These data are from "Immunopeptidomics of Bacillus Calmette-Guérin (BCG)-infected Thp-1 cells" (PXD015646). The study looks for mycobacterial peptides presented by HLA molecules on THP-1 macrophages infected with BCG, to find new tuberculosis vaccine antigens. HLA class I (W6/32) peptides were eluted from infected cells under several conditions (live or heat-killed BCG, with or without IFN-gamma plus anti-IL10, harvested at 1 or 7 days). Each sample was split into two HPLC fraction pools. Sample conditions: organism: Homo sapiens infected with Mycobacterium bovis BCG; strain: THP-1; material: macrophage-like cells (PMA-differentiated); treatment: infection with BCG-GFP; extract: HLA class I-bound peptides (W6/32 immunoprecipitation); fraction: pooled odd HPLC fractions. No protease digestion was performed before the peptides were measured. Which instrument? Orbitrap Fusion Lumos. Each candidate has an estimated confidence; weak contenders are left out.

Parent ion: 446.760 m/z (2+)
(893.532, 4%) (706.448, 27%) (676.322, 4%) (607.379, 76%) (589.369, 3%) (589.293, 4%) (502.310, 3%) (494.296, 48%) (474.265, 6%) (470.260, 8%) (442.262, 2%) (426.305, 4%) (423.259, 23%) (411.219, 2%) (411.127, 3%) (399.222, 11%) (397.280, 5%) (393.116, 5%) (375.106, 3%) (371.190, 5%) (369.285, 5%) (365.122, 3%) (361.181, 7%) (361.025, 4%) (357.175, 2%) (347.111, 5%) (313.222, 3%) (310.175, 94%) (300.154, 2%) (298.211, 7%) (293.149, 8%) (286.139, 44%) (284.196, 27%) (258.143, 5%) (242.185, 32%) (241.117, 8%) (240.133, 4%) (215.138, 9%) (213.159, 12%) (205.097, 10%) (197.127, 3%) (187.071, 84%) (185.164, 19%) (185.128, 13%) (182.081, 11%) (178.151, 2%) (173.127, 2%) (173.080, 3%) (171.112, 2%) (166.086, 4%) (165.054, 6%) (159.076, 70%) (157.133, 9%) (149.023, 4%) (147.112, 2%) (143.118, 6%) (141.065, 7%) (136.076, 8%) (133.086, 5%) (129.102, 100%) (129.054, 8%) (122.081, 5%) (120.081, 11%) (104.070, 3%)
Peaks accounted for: 182.081 is y_1 +Y, 310.175 is y_2 +K, 423.259 is y_3 +I, 494.296 is y_4 +A, 607.379 is y_5 +L, 706.448 is y_6 +V, 187.071 is b_2 +DA, 286.139 is b_3 +V, 399.222 is b_4 +L, 470.260 is b_5 +A, 293.149 is y_2-NH3, 159.076 is a_2, 258.143 is a_3, 442.262 is a_5, 143.118 is int AV-CO, 157.133 is int LA-CO, 171.112 is int AV, 185.128 is int LA, 185.164 is int VL-CO, 213.159 is int VL, 242.185 is int IK, 284.196 is int AVL, 298.211 is int LAI, 313.222 is int AIK, 397.280 is int VLAI, 426.305 is int LAIK, 136.076 is immonium Y
Top candidate: DAVLAIKY - 99%
Modifications: none | Formula: C42H69N9O12 | Monoisotopic mass: 891.5066 Da | Intensity explained: 71% | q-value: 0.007 | Neutral mass: 891.505 Da | Order not fixed by the main ion series: D1-A2